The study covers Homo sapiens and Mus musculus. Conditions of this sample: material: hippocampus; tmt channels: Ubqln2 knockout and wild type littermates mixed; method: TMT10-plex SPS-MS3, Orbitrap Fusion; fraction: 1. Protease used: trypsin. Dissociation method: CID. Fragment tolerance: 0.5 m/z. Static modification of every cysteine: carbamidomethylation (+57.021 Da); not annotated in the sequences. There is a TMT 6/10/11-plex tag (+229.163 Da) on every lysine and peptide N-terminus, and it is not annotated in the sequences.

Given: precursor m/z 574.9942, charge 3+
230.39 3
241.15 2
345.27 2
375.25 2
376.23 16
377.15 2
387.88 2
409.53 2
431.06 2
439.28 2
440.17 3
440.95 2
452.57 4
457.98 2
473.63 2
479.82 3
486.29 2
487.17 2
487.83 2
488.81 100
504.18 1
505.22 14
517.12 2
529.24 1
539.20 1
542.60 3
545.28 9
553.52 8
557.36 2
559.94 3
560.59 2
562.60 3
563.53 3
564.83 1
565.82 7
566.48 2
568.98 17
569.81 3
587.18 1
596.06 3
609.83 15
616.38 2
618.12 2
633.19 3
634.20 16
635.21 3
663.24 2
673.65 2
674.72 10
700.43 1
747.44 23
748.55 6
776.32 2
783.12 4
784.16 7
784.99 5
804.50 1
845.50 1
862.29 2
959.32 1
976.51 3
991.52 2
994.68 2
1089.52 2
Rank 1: RLSSTSDIEEK 0.99
Modified residues: only the fixed ones; Formula: C67[13C]8H129N17[15N]2O26; Monoisotopic mass: 1721.9565 Da; Precursor error: +2.5 ppm; Source protein: Protein phosphatase 1 regulatory subunit 12B (Ppp1r12b, Q8BG95); Location: 500-510; Protein's organism: Mus musculus; Order not shown by the fragments: R1-D7
Fragment assignments:
mz,ion
376.23,y1
377.15,y1 iso1
479.82,b7-H2O++
488.81,b7++
505.22,y2
545.28,b8++
568.98,parent-H2O+++
609.83,b9++
634.20,y3
635.21,y3 iso1
674.72,b10++
747.44,y4
748.55,y4 iso1
976.51,b7
1089.52,b8